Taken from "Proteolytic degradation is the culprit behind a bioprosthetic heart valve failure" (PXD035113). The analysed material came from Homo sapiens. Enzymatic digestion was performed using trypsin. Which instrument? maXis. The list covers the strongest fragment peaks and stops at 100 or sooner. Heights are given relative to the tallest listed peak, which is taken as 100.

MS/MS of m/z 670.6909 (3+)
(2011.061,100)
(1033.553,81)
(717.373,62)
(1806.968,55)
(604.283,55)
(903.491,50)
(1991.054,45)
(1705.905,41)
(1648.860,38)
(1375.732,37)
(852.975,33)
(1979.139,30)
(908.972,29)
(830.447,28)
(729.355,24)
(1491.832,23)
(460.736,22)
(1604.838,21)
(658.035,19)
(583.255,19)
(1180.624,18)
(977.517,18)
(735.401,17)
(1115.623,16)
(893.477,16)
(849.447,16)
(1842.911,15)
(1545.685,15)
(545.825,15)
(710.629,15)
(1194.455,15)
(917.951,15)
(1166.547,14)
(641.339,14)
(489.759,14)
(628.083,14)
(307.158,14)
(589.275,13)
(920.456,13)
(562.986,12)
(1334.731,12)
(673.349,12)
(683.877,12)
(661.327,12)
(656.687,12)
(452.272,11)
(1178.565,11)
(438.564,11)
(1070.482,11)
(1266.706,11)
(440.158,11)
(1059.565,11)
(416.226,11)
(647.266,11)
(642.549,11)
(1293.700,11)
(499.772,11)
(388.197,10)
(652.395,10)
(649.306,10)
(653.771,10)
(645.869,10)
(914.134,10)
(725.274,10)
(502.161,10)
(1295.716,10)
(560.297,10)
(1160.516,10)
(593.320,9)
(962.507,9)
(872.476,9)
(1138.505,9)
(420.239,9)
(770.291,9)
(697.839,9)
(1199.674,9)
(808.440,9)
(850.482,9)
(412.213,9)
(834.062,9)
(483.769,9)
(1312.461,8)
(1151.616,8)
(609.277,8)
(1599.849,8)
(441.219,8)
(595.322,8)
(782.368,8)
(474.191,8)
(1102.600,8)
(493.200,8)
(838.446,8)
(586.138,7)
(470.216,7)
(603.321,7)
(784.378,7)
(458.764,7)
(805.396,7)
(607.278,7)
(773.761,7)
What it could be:
1) [Carbamidomethyl]-FTVDRPFLFLIYEHR: 80%
2) anything else: 20%
Neutral mass: 2009.051 Da
Marked peaks: 441.22 y3, 460.74 b7^2+, 604.28 y4, 717.37 y5, 830.45 y6, 852.98 y13^2+, 903.49 y14^2+, 920.46 b7, 977.52 y7, 1033.55 b8, 1180.62 b9, 1293.70 b10, 1334.73 y10